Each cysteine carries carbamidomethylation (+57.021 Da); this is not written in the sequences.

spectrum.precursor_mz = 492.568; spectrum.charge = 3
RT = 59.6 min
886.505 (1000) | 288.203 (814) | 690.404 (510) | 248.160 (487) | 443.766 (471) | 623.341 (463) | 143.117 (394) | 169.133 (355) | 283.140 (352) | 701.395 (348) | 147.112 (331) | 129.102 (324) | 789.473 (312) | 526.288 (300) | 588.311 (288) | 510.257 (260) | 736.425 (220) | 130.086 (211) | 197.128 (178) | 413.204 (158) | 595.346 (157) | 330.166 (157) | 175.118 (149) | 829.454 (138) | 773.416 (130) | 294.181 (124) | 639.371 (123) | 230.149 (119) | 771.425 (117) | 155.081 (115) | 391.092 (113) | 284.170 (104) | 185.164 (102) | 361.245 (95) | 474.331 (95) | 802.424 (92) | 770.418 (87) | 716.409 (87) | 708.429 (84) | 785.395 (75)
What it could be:
1. GLDDCLQQYVHK (confidence 0.90)
PTMs: only the fixed ones
Matched intensity: 15%
Bond coverage: 3 of 11
Neutral mass: 1474.682 Da
Assignments: 143.117 a2, 147.112 y1, 129.102 y1-H2O, 130.086 y1-NH3, 284.170 y2, 802.424 y6, 785.395 y6-NH3

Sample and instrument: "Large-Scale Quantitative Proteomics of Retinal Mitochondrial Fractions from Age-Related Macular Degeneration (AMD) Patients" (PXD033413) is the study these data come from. Source species: Homo sapiens. The sample: material: retinal pigment epithelium, organelle-enriched fraction; clinical group: early AMD (Minnesota Grading System stage 2). The enzyme used for digestion was trypsin. Measured on Orbitrap Fusion Lumos.